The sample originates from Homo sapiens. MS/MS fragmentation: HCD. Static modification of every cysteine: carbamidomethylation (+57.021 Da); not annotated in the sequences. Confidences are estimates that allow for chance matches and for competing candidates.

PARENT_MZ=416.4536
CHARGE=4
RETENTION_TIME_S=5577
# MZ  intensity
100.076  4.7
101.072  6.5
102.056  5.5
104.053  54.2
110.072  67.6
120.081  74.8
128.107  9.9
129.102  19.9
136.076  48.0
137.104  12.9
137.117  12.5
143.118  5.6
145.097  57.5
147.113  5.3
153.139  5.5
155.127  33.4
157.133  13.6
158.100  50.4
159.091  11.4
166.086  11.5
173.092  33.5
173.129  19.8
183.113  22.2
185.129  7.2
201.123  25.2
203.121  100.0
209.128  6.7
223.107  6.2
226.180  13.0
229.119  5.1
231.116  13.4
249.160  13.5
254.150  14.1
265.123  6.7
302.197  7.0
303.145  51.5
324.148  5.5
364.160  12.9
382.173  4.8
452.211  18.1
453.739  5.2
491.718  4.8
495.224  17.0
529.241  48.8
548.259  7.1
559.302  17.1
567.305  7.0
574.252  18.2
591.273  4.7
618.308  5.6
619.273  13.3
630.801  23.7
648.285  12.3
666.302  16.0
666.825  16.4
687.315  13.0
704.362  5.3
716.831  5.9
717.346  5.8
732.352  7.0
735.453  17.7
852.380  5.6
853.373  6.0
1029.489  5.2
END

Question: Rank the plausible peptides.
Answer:
1. MVTALGTHWHPEHF (99%)

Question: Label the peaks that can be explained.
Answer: 166.086 = y1 | 303.145 = y2 | 529.241 = y4 | 265.123 = y4 2+ | 666.302 = y5 | 852.380 = y6 | 495.224 = y7 2+ | 364.160 = y8 3+ | 574.252 = y9 2+ | 630.801 = y10 2+ | 716.831 = y12 2+ | 231.116 = b2 | 648.285 = y5-H2O | 203.121 = a2 | 145.097 = TA-CO internal | 157.133 = AL-CO internal | 173.092 = TA internal | 173.129 = VT-CO internal | 183.113 = VT-H2O internal | 185.129 = AL internal | 201.123 = VT internal | 324.148 = HW internal | 102.056 = E immonium | 104.053 = M immonium | 110.072 = H immonium | 120.081 = F immonium | 159.091 = W immonium

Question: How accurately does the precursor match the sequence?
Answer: The deviation from the calculated m/z of 416.4516 is +4.8 ppm.